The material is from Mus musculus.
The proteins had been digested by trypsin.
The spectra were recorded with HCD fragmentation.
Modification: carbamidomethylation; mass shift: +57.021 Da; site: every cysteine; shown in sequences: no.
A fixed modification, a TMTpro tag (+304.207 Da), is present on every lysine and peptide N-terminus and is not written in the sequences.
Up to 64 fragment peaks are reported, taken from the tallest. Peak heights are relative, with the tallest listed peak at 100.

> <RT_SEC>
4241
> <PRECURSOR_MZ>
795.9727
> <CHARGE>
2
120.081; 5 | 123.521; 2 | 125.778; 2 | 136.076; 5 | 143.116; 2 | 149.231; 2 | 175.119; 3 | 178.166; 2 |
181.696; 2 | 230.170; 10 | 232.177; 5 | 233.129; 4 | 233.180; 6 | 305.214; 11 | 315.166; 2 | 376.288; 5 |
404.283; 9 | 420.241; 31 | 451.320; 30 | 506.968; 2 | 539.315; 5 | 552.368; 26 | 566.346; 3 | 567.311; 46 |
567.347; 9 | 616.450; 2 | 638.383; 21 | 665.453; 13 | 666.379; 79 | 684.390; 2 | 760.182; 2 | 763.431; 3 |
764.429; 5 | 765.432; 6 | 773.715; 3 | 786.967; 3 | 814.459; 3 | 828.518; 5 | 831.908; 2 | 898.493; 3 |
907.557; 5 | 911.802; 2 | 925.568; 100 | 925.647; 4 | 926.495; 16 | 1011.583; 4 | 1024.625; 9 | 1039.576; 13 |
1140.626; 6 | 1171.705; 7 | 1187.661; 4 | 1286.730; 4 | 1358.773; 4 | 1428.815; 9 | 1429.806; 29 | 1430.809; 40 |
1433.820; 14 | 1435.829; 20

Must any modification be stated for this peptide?
No.

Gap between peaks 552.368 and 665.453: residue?
The gap is 113.085, which matches leucine or isoleucine (L/I), residue mass 113.084.

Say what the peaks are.
120.081: imm F, 136.076: imm Y, 305.214: tag ion, 420.241: b1, 451.320: y1, 539.315: a2, 552.368: y2, 567.311: b2, 638.383: a3, 665.453: y3, 666.379: b3, 763.431: b4, 786.967: precursor-H2O++, 828.518: y4, 907.557: y5-H2O, 925.568: y5, 926.495: b5, 1011.583: a6, 1039.576: b6, 1140.626: b7, 1171.705: y7

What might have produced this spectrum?
- DFVPYITK (high)

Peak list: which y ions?
y1, y2, y3, y4, y5 and y7.

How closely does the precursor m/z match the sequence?
Using the theoretical m/z of 795.9730, one obtains an error of -0.4 ppm.